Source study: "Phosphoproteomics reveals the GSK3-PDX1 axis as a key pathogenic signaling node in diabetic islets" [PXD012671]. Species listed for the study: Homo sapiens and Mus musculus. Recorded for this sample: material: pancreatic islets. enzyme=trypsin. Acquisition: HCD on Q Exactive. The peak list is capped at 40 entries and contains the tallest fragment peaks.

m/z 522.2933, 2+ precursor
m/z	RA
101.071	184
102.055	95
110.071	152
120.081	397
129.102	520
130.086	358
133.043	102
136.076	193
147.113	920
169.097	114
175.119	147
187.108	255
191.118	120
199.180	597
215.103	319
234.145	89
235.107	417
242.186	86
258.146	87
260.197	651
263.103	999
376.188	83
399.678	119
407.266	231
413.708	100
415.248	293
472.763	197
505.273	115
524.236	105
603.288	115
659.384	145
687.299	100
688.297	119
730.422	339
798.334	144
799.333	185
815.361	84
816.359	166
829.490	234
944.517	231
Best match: VDVANRLEK (strong, 90%)
Modified residues: none
Molecular formula: C44H78N14O15
Error: -4.8 ppm
Explained intensity: 40%
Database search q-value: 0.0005
Protein: Periplakin (PPL, O60437)
Organism: Homo sapiens
Neutral mass: 1042.572 Da
Assigned peaks: 102.055 imm E | 129.102 y1-H2O | 130.086 y1-NH3 | 147.113 y1 | 187.108 a2 | 215.103 b2 | 258.146 y2-H2O | 415.248 y7++ | 472.763 y8++ | 659.384 y5 | 730.422 y6 | 829.490 y7 | 944.517 y8